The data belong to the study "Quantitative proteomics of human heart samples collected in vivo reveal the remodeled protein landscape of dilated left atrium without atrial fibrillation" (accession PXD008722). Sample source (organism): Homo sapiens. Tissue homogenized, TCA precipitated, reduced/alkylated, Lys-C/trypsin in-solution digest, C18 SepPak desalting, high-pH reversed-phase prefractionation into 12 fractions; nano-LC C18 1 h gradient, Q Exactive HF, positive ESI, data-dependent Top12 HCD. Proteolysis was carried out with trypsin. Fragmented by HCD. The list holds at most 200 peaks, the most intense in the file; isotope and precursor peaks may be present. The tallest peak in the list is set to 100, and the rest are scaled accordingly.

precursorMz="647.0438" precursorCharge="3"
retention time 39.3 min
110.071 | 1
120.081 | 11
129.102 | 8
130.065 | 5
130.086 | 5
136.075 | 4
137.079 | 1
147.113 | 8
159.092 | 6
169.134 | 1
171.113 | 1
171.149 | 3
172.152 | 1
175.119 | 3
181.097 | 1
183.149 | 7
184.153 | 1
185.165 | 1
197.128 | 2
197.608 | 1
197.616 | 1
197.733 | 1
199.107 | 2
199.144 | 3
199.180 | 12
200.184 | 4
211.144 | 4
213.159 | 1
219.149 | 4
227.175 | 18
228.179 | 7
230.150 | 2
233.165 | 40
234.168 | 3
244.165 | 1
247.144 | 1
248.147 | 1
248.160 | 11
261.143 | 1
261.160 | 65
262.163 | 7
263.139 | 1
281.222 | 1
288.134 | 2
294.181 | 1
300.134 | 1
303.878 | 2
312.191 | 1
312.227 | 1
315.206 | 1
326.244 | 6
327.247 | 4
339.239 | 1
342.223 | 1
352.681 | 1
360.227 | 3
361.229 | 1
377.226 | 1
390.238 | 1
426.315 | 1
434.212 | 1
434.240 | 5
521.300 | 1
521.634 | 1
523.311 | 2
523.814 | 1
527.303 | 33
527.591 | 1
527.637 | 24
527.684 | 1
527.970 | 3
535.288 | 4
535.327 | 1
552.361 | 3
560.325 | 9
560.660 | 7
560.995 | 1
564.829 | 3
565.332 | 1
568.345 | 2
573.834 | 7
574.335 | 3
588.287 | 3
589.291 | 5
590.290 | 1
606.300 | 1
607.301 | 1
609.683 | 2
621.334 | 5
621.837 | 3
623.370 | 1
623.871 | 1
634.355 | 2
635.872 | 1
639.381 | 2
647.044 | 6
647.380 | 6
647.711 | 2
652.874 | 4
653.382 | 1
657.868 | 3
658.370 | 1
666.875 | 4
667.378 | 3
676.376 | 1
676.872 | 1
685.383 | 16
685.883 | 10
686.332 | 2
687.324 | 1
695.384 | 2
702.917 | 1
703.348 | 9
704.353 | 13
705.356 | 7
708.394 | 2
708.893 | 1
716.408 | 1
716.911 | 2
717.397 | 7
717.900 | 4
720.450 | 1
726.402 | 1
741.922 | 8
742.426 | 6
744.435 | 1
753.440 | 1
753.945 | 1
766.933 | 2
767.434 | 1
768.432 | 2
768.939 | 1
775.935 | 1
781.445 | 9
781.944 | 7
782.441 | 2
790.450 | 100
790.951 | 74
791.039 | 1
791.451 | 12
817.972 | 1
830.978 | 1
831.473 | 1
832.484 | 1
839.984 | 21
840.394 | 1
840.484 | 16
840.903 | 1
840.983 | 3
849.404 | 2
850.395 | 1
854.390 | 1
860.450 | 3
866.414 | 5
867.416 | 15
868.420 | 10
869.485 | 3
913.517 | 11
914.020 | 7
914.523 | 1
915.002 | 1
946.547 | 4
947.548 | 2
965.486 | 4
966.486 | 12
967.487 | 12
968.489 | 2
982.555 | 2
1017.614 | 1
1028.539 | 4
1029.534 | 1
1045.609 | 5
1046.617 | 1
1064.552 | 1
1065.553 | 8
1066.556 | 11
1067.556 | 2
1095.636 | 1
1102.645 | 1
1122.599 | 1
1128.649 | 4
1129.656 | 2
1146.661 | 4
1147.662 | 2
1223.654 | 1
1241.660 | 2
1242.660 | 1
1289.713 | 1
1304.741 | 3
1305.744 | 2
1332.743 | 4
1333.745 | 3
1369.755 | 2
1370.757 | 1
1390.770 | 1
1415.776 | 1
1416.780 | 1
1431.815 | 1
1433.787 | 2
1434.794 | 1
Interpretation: IFVPIKGRPAPEVTWTK (prob. 0.99)
Bond coverage: 13 of 16
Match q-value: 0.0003
Protein match: Titin (TTN, Q8WZ42)
Neutral mass: 1938.110 Da
Order not shown by the fragments: G7-R8, P9-A10, P11-E12
Explained peaks: imm F 120.08 | y1-H2O 129.10 | y1-NH3 130.09 | y1 147.11 | imm W 159.09 | internal-VP-CO 169.13 | internal-PI-CO 183.15 | internal-PI-CO 13C 184.15 | internal-VP 197.13 | internal-PI 211.14 | internal-FV-CO 219.15 | y2-H2O 230.15 | a2 233.17 | a2 13C 234.17 | internal-FV 247.14 | y2 248.16 | b2 261.16 | b2 13C 262.16 | internal-TW 288.13 | internal-PIK 339.24 | internal-KGR 342.22 | b3 360.23 | b3 13C 361.23 | y3 434.24 | y14(3+) 527.30 | y14(3+) 13C 527.64 | y14(3+) 13C2 527.97 | y4 535.29 | internal-PIKGR 552.36 | y15(3+) 560.33 | y15(3+) 13C 560.66 | y15(3+) 13C2 561.00 | y11(2+) 621.33 | y11(2+) 13C 621.84 | y5 634.36 | precursor(3+) 647.04 | precursor(3+) 13C 647.38 | precursor(3+) 13C2 647.71 | y12-H2O(2+) 676.38 | y12-NH3(2+) 676.87 | y12(2+) 685.38 | y12(2+) 13C 685.88 | b13(2+) 702.92 | y13(2+) 741.92 | y13(2+) 13C 742.43 | b14-H2O(2+) 744.44 | b14(2+) 753.44 | b14(2+) 13C 753.95 | y14-H2O(2+) 781.45 | y14-H2O(2+) 13C 781.94 | y14-H2O(2+) 13C2 782.44 | y14(2+) 790.45 | y14(2+) 13C 790.95 | y14(2+) 13C2 791.45 | y15-H2O(2+) 830.98 | y15-H2O(2+) 13C 831.47 | y15(2+) 839.98 | y15(2+) 13C 840.48 | y15(2+) 13C2 840.98 | y7 860.45 | y16(2+) 913.52 | y16(2+) 13C 914.02 | y16(2+) 13C2 914.52 | y9 1028.54 | y9 13C 1029.53 | y11-H2O 1223.65 | y11 1241.66 | y11 13C 1242.66 | y12 1369.76 | y12 13C 1370.76